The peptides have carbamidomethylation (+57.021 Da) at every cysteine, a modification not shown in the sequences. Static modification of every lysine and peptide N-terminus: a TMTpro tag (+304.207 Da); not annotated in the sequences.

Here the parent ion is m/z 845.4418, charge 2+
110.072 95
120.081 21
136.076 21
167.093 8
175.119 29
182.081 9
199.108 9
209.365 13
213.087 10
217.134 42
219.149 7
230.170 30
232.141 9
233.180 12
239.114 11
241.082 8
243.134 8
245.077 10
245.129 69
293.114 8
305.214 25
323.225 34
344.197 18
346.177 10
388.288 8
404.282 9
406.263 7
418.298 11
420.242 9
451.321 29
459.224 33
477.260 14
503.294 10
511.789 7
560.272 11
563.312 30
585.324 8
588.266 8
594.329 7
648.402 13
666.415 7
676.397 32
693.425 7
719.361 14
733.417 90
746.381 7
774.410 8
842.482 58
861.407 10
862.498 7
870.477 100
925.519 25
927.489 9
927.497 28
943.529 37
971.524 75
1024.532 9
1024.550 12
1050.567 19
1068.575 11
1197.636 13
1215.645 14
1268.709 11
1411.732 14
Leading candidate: SGNLGHTPFVDEL
Match confidence: confident
Modifications: only the fixed ones
Molecular formula: C69[13C]7H117N17[15N]2O24
Calculated monoisotopic mass: 1688.8694 Da
Error: -0.2 ppm
Intensity explained: 66%
Bond coverage: 7 of 12
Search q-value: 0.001
Protein's organism: Homo sapiens
Neutral mass: 1688.869 Da
Order taken from the database: S1-N3, V10-L13
Fragment assignments: 110.072 is imm H; 120.081 is imm F; 199.108 is internal TP; 217.134 is internal PF-CO; 239.114 is internal HT; 243.134 is y2-H2O; 245.077 is internal DE; 245.129 is internal PF; 305.214 is whole tag; 344.197 is internal PFV; 346.177 is internal TPF; 459.224 is internal PFVD; 477.260 is b7-H2O++; 563.312 is b3; 588.266 is internal PFVDE; 648.402 is a4; 676.397 is b4; 719.361 is y6; 733.417 is b5; 842.482 is a6; 870.477 is b6; 943.529 is a7; 971.524 is b7; 1050.567 is b8-H2O; 1068.575 is b8; 1197.636 is b9-H2O; 1215.645 is b9; 1411.732 is b11-H2O

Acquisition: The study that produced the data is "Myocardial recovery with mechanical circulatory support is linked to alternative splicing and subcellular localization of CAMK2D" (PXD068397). Sample: Homo sapiens. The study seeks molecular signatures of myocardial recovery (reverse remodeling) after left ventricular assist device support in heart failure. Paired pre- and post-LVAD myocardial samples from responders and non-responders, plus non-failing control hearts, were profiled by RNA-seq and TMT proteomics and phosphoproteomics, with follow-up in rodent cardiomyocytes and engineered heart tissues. The proteins were cleaved with trypsin. Run on Q Exactive HF-X. Fragment peaks have been charge-reduced to 1+ wherever their charge could be determined.